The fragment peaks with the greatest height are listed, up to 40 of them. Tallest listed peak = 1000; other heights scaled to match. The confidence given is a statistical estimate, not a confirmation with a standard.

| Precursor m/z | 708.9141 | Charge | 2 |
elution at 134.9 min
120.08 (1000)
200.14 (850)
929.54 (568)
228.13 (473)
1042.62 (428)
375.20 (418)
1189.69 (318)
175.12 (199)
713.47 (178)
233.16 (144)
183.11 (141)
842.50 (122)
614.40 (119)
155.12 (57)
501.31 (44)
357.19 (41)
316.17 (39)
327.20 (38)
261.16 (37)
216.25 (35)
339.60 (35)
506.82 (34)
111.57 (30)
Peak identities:
120.08  F immonium
175.12  y1+
200.14  a2+
228.13  b2+
233.16  int(LF-CO)
261.16  int(LF)
327.20  int(VLN)
357.19  b3-H2O+
375.20  b3+
501.31  y4+
614.40  y5+
713.47  y6+
842.50  y7+
929.54  y8+
1042.62  y9+
1189.69  y10+
Top hit: NLFLSEVLNVIR (0.99)
Modified residues: none | Molecular formula: C65H109N17O18 | Mass error: -0.0 ppm | Share of listed intensity explained: 93% | Cleavages seen: 8 of 11 | Organism: Danio rerio | Neutral mass: 1415.814 Da

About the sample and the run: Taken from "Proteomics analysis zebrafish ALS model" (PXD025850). Origin (species): Danio rerio. The sample: material: whole larvae; time: 6 days post fertilization. Digestion was done with trypsin. MS used: Q Exactive.